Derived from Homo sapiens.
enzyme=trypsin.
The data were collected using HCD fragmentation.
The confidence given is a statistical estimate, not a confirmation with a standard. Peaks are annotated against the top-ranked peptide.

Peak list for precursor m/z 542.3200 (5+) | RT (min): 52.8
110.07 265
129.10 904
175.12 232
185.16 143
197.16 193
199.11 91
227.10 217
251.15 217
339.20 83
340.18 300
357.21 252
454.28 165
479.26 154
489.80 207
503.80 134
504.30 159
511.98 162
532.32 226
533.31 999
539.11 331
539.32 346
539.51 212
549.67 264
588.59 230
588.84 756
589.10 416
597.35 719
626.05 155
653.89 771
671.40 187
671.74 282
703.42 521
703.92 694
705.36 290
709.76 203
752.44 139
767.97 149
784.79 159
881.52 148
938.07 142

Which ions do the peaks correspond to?
175.12 -> y1+ +R | 539.32 -> y4+ +RHA | 454.28 -> y8++ | 489.80 -> y9++ +A | 533.31 -> y10++ +S | 597.35 -> y11++ +Q | 653.89 -> y12++ +L | 703.42 -> y13++ +V | 511.98 -> y14+++ +K | 549.67 -> y15+++ +I | 881.52 -> y16++ +D | 938.07 -> y17++ +L | 671.40 -> y18+++ +H | 357.21 -> b3+ +KLD | 339.20 -> b3-H2O+ | 340.18 -> b3-NH3+ | 199.11 -> int. PE-CO | 227.10 -> int. PE | 251.15 -> int. LH | 110.07 -> H immonium | 671.74 -> y18+++ iso1 | 703.92 -> y13++ iso1

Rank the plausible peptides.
{"KLDPELHLDIKVLQSALAAIRHAR": "very high"}

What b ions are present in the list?
b3.